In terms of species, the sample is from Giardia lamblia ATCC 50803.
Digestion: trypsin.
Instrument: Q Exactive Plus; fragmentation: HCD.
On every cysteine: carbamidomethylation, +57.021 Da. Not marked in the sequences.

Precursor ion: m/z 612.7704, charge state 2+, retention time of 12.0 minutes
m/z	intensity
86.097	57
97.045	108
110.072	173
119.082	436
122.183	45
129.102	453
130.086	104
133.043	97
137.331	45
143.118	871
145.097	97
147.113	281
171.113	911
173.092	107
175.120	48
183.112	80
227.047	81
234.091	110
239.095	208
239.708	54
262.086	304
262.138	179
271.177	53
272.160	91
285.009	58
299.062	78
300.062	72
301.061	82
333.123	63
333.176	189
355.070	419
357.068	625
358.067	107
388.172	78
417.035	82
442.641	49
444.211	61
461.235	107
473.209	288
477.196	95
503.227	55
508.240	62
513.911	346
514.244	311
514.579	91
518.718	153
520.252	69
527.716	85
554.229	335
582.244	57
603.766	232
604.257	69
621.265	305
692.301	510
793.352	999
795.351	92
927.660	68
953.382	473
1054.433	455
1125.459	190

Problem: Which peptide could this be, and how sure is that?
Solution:
  VATCTACQADK (99%)

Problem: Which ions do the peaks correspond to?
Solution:
y1-H2O 129.102
y1-NH3 130.086
imm(C(cam)) 133.043
a2 143.118
int AT-CO 145.097
y1 147.113
b2 171.113
int AT 173.092
int TC-CO 234.091
int TC 262.086
y2 262.138
b3 272.160
int ATC 333.123
y3 333.176
y7-H2O^2 388.172
y4-NH3 444.211
y4 461.235
y8^2 477.196
y9-H2O^2 518.718
y9^2 527.716
y10-H2O^2 554.229
precursor-H2O^2 603.766
precursor-NH3^2 604.257
y5 621.265
y6 692.301
y7 793.352
y8 953.382
y9 1054.433
y10 1125.459